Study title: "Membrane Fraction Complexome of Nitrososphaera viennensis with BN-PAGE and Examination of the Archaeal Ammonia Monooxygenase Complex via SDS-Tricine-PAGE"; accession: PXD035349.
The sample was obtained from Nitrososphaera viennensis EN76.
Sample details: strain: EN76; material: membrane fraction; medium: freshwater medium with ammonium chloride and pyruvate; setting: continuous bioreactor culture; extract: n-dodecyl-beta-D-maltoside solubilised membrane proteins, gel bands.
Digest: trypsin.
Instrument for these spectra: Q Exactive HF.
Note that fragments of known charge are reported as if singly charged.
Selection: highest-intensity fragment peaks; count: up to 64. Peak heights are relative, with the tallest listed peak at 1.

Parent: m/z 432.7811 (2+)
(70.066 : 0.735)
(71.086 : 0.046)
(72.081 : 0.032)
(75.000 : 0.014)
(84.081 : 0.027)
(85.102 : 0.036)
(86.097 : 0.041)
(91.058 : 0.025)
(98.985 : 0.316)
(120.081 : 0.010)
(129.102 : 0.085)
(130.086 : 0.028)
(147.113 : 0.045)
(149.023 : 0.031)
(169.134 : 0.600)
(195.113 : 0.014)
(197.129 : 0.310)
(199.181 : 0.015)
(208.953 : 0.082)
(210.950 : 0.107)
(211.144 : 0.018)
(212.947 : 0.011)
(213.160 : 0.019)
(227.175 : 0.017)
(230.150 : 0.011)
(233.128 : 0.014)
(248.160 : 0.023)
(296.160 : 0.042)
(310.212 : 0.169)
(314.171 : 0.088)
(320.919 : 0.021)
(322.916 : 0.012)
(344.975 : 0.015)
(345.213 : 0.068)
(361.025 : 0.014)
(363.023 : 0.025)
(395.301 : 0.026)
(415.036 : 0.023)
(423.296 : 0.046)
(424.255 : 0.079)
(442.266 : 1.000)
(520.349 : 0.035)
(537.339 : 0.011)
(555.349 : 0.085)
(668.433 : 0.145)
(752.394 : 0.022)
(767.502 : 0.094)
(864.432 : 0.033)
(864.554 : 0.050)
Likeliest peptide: PVLIPPTK
Confidence: 99%
Runners-up: -
Modified residues: none | Error: -0.5 ppm | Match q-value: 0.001 | From protein: Putative Copper binding protein, plastocyanin/azurin family (NVIE_014370, A0A060HJH3) | Species: Nitrososphaera viennensis | Measured neutral mass: 863.548 Da | Peptide ends: one end was not made by the enzyme | Residues the ladder does not order: none
Peak assignments:
imm P 70.07
imm V 72.08
imm K-17 84.08
imm L/I 86.10
y1-18 129.10
y1-17 130.09
y1 147.11
a2 169.13
internal PP 195.11
b2 197.13
internal LI-28 199.18
internal IP 211.14
internal VL 213.16
internal LI 227.18
y2-18 230.15
y2 248.16
internal PPT 296.16
b3 310.21
y3 345.21
a4 395.30
b4 423.30
y4-18 424.26
y4 442.27
b5 520.35
y5-18 537.34
y5 555.35
y6 668.43
y7 767.50
parent 864.55